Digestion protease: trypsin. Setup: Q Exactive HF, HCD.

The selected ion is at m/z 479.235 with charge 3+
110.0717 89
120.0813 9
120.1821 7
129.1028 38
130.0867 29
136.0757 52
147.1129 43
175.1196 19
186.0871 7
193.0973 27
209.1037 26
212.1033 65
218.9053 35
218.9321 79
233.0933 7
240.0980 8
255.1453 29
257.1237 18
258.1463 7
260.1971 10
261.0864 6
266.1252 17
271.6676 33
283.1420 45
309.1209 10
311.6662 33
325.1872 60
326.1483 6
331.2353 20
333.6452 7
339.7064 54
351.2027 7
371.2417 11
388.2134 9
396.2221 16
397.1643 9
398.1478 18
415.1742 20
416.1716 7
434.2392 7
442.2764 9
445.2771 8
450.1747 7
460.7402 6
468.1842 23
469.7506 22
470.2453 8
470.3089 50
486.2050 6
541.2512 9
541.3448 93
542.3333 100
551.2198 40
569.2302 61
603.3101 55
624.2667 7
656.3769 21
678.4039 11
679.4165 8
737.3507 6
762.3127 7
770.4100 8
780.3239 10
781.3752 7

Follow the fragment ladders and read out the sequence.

The precursor is at m/z 479.235, its charge is 3+, and its neutral mass is 1434.683 Da.

Starting from water plus a proton (19.018), the y series reads from the C-terminus:
y1 147.1129: +128.0951 = K
y2 260.1971: +113.0842 = L/I
y3 331.2353: +71.0382 = A
y4 445.2771: +114.0418 = N
y5 542.3333: +97.0562 = P
y6 656.3769: +114.0436 = N
y7 770.4100: +114.0331 = N
MH+ minus the last y ion: 665.28 = a stretch that the mass alone does not identify

From the N-terminus, the b series, with one proton (1.007) as its origin:
b? 266.1252: +265.1179 = possibly H + Q
b? 468.1842: +202.0590 = possibly A + M, or D + S
b? 569.2302: +101.0460 = T
b? 780.3239: +211.0937 = possibly N + P

The complement of y 770.4100 lies 97.06 from b 569.2302: P

Partial sequence: {265.1179}{202.0590}TPNNPNALK. L stands for leucine or isoleucine, which have the same mass.

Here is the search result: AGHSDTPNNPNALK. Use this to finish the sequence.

Gap 265.1179 -> AGH (265.117)
Gap 202.0590 -> SD (202.059)
Its calculated mass is 1434.685 Da, and the precursor gives 1434.683.

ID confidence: near certain
Peaks accounted for: 542.3333 (y5); 110.0717 (imm. H); 569.2302 (b6); 283.1420 (PNA internal); 147.1129 (y1); 551.2198 (b6-H2O); 129.1028 (y1-H2O); 271.6676 (y5 2+); 130.0867 (y1-NH3); 468.1842 (b5); 656.3769 (y6); 331.2353 (y3); 266.1252 (b3); 396.2221 (PNAL internal); 260.1971 (y2); 780.3239 (b8); 445.2771 (y4); 770.4100 (y7); 450.1747 (b5-H2O); 762.3127 (b8-H2O); 434.2392 (y8 2+); 333.6452 (b7 2+); 326.1483 (PNN internal)